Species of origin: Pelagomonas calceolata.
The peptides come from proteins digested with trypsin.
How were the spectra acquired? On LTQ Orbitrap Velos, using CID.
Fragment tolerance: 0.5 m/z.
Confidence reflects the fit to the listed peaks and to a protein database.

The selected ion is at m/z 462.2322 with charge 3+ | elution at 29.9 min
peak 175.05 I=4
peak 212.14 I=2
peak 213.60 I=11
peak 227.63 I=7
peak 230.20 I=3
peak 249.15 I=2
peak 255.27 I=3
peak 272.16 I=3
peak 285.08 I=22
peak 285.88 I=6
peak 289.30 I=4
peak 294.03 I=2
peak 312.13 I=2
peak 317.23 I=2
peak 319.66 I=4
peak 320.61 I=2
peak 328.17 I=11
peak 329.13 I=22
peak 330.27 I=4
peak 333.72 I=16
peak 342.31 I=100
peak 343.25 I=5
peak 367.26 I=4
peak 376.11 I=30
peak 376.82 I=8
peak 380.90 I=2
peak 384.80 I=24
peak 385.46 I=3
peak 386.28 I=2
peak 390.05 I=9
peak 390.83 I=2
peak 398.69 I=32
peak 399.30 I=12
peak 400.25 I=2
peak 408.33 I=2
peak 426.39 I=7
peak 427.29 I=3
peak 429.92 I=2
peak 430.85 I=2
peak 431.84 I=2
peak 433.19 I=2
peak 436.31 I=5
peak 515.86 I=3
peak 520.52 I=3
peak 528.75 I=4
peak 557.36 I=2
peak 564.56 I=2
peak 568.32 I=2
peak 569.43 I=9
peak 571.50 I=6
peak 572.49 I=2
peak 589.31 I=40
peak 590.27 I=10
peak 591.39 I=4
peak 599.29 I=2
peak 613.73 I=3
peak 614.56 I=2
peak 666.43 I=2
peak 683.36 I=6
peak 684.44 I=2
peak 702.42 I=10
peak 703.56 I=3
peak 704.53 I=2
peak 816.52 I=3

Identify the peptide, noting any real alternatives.
[TMT6plex]-SHDNLEMGPR
Match probability: 0.99

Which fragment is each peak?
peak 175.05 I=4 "y1"
peak 212.14 I=2 "n/a"
peak 213.60 I=11 "n/a"
peak 227.63 I=7 "n/a"
peak 230.20 I=3 "n/a"
peak 249.15 I=2 "n/a"
peak 255.27 I=3 "n/a"
peak 272.16 I=3 "y2"
peak 285.08 I=22 "b3^2"
peak 285.88 I=6 "n/a"
peak 289.30 I=4 "a1"
peak 294.03 I=2 "n/a"
peak 312.13 I=2 "n/a"
peak 317.23 I=2 "b1"
peak 319.66 I=4 "n/a"
peak 320.61 I=2 "n/a"
peak 328.17 I=11 "n/a"
peak 329.13 I=22 "y3"
peak 330.27 I=4 "n/a"
peak 333.72 I=16 "n/a"
peak 342.31 I=100 "b4^2"
peak 343.25 I=5 "n/a"
peak 367.26 I=4 "n/a"
peak 376.11 I=30 "n/a"
peak 376.82 I=8 "n/a"
peak 380.90 I=2 "n/a"
peak 384.80 I=24 "n/a"
peak 385.46 I=3 "n/a"
peak 386.28 I=2 "n/a"
peak 390.05 I=9 "b5-18^2 or b5-17^2"
peak 390.83 I=2 "n/a"
peak 398.69 I=32 "b5^2"
peak 399.30 I=12 "n/a"
peak 400.25 I=2 "n/a"
peak 408.33 I=2 "n/a"
peak 426.39 I=7 "a2"
peak 427.29 I=3 "n/a"
peak 429.92 I=2 "n/a"
peak 430.85 I=2 "n/a"
peak 431.84 I=2 "n/a"
peak 433.19 I=2 "n/a"
peak 436.31 I=5 "b2-18"
peak 515.86 I=3 "n/a"
peak 520.52 I=3 "n/a"
peak 528.75 I=4 "b7^2"
peak 557.36 I=2 "b8^2"
peak 564.56 I=2 "n/a"
peak 568.32 I=2 "n/a"
peak 569.43 I=9 "b3"
peak 571.50 I=6 "n/a"
peak 572.49 I=2 "n/a"
peak 589.31 I=40 "y5"
peak 590.27 I=10 "y5 M+1"
peak 591.39 I=4 "n/a"
peak 599.29 I=2 "n/a"
peak 613.73 I=3 "n/a"
peak 614.56 I=2 "n/a"
peak 666.43 I=2 "n/a"
peak 683.36 I=6 "b4"
peak 684.44 I=2 "b4 M+1"
peak 702.42 I=10 "y6"
peak 703.56 I=3 "y6 M+1"
peak 704.53 I=2 "n/a"
peak 816.52 I=3 "y7"

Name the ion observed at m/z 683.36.
The peak at m/z 683.36 comes from b4, that is, the first 4 residues (SHDN), charge 1+.

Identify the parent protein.
Acyl-coenzyme A dehydrogenase (PCAL00307_LOCUS9103, A0A7S3ZTP2), residues 271 to 280.